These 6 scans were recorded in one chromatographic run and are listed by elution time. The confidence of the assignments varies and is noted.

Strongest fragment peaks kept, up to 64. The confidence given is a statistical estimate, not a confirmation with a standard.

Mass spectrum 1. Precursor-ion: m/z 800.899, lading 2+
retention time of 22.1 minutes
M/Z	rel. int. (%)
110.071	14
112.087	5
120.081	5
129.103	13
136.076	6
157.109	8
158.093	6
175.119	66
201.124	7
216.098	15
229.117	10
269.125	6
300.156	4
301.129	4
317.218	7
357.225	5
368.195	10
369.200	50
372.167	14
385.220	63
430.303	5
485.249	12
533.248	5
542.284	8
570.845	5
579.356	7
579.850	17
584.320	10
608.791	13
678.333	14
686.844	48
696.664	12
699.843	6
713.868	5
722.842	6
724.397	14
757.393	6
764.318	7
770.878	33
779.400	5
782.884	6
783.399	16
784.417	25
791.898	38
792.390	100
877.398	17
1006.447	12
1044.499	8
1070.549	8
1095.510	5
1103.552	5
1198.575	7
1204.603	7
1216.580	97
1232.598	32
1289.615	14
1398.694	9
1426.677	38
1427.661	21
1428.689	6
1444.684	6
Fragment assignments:
- Imm-H, 110.071
- Imm-R-NH3, 112.087
- Imm-Y, 136.076
- y1-H2O, 157.109
- y1-NH3, 158.093
- y1, 175.119
- a2, 201.124
- b2, 229.117
- a3, 357.225
- b3-NH3, 368.195
- y3, 369.200
- b3, 385.220
- y10++, 608.791
- y11-NH3++, 678.333
- y11++, 686.844
- b6, 724.397
- y6, 764.318
- parent-H2O++, 791.898
- parent-NH3++, 792.390
- y7, 877.398
- y8, 1006.447
- b9, 1103.552
- y10-H2O, 1198.575
- a10, 1204.603
- y10, 1216.580
- b10, 1232.598
- b11, 1289.615
- b12, 1426.677
Possible peptides:
* VERPLELCYEGHR (prob. 90%)

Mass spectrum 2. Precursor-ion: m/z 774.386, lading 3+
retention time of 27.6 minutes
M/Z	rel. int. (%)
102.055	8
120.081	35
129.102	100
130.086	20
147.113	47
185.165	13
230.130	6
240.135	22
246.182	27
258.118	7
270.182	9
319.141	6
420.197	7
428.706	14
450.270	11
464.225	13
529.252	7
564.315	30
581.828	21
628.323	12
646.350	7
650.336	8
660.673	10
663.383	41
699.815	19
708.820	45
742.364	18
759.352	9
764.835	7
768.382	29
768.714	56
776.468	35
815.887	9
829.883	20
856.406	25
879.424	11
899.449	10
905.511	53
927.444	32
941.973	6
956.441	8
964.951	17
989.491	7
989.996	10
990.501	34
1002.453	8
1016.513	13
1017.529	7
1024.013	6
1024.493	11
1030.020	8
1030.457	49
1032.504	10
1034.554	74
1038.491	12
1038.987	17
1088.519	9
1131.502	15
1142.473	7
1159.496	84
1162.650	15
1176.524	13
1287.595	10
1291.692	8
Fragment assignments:
- Imm-E, 102.055
- Imm-F, 120.081
- y1-H2O, 129.102
- y1-NH3, 130.086
- y1, 147.113
- a2, 230.130
- y2, 246.182
- NGF internal, 319.141
- b7-NH3++, 420.197
- b7++, 428.706
- y4, 450.270
- b8++, 464.225
- b4, 529.252
- y5, 564.315
- y10++, 581.828
- b5, 628.323
- y11++, 646.350
- y17+++, 650.336
- y6, 663.383
- b12-H2O++, 699.815
- b12++, 708.820
- b6, 742.364
- b13-NH3++, 764.835
- parent-H2O+++, 768.382
- parent-NH3+++, 768.714
- y7, 776.468
- b14++, 829.883
- b7, 856.406
- b15++, 879.424
- a8, 899.449
- y8, 905.511
- b8, 927.444
- b17-NH3++, 956.441
- b17++, 964.951
- a9, 1002.453
- y9-NH3, 1017.529
- b9, 1030.457
- y9, 1034.554
- b18++, 1038.491
- b18++ M+1, 1038.987
- a10, 1131.502
- b10-NH3, 1142.473
- b10, 1159.496
- y10, 1162.650
- b11, 1287.595
- y11, 1291.692
Possible peptides:
* AWDRVNNACEKEEIVNGFVK (prob. 90%)

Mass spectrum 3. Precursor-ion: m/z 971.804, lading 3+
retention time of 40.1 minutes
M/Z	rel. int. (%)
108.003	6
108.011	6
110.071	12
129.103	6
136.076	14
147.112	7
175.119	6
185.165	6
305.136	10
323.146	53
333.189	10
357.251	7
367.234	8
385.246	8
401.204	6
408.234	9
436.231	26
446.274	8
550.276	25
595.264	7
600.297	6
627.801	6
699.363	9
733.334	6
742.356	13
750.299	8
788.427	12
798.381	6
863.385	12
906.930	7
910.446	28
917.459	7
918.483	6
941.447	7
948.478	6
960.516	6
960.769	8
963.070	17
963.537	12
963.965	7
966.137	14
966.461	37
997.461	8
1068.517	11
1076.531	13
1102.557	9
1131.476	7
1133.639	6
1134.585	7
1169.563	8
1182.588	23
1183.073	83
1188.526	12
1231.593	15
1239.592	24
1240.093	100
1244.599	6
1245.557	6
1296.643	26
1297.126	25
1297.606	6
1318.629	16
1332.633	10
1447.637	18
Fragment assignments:
- Imm-H, 110.071
- y1, 175.119
- b3-H2O, 305.136
- b3, 323.146
- y3, 333.189
- a4, 408.234
- b4, 436.231
- y4, 446.274
- b5, 550.276
- b15-NH3++, 733.334
- y7, 788.427
- y8, 917.459
- parent-NH3+++, 966.137
- y21++, 1076.531
- y10, 1102.557
- y11, 1231.593
- y24++, 1239.592
- y12, 1318.629
Possible peptides:
* ANHINPDGTLGAALDISENAENEVIASR, carrying a sodium ion in place of a proton (+21.982 Da) at an undetermined site (prob. 40%)
* something unlisted (prob. 60%)

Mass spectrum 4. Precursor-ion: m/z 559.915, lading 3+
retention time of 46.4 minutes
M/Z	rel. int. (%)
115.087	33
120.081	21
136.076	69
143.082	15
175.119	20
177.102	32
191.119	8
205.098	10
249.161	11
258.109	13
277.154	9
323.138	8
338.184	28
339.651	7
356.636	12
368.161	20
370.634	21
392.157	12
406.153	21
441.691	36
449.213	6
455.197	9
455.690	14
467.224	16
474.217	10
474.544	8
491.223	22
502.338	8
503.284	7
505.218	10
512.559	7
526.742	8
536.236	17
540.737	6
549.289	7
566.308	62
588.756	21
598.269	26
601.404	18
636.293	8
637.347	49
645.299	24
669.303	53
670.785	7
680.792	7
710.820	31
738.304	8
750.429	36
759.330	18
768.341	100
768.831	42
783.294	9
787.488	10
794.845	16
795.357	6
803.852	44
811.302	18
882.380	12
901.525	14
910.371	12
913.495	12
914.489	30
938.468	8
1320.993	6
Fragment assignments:
- a2, 115.087
- Imm-Y, 136.076
- b2, 143.082
- y1, 175.119
- b3, 258.109
- y2, 338.184
- y3-H2O, 449.213
- y3, 467.224
- y12+++, 474.217
- y13+++, 512.559
- y14+++, 536.236
- y10++, 588.756
- y4, 598.269
- y11-H2O++, 636.293
- y11++, 645.299
- y5, 669.303
- y12++, 710.820
- y13-H2O++, 759.330
- y13++, 768.341
- y14-H2O++, 794.845
- y14++, 803.852
- b8, 811.302
- b9, 910.371
Possible peptides:
* AADMIAEAVVAMEYR plus a calcium ion in place of two protons (+37.947 Da), site not determined (prob. 90%)

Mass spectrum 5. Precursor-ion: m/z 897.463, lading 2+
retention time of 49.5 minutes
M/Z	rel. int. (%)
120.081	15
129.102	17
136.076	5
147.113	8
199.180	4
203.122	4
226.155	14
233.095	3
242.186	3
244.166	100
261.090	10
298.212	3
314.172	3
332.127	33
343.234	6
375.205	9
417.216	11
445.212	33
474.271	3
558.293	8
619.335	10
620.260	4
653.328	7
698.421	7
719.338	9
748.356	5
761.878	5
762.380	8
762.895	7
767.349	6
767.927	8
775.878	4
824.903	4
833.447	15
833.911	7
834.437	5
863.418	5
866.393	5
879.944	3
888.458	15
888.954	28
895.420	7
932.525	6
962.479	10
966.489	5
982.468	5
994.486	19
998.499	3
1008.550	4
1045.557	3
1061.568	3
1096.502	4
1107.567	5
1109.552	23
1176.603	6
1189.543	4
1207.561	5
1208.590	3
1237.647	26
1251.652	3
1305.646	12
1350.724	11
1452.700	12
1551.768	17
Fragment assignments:
- Imm-F, 120.081
- y1-H2O, 129.102
- y1, 147.113
- y2-H2O, 226.155
- y2, 244.166
- b3, 375.205
- b4, 474.271
- y7, 698.421
- parent-H2O++, 888.458
- parent-NH3++, 888.954
- b10, 1096.502
- y12-H2O, 1189.543
- y12, 1207.561
Possible peptides:
* LFNVIGDAIDGLGNLPK + a calcium ion in place of two protons (+37.947 Da) (site open) (prob. 40%)
* something unlisted (prob. 60%)

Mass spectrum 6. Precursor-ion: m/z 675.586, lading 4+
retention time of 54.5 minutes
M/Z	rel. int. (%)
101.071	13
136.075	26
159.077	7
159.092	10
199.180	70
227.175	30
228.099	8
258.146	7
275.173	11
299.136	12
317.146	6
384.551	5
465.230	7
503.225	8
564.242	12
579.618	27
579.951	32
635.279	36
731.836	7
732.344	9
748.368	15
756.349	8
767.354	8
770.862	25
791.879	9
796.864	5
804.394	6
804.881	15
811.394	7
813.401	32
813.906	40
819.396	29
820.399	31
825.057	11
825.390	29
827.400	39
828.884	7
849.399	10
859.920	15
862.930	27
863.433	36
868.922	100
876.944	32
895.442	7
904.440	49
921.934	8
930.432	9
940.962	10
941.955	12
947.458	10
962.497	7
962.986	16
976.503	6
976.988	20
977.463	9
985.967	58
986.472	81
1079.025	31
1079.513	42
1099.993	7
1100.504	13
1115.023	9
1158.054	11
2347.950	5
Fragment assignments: no assignments
Possible peptides: unidentified

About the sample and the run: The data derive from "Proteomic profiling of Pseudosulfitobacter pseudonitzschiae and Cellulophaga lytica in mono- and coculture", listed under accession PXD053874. Species in the dataset: Cellulophaga lytica and Pseudosulfitobacter pseudonitzschiae. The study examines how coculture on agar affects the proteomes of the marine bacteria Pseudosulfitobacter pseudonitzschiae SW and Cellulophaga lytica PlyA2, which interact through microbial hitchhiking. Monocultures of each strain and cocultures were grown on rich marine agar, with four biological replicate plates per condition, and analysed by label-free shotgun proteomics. Sample details: material: cells from agar colonies; medium: RMAR agar (1.2% agar). Protein digestion was performed with trypsin. Instrument: Orbitrap Exploris 480, HCD.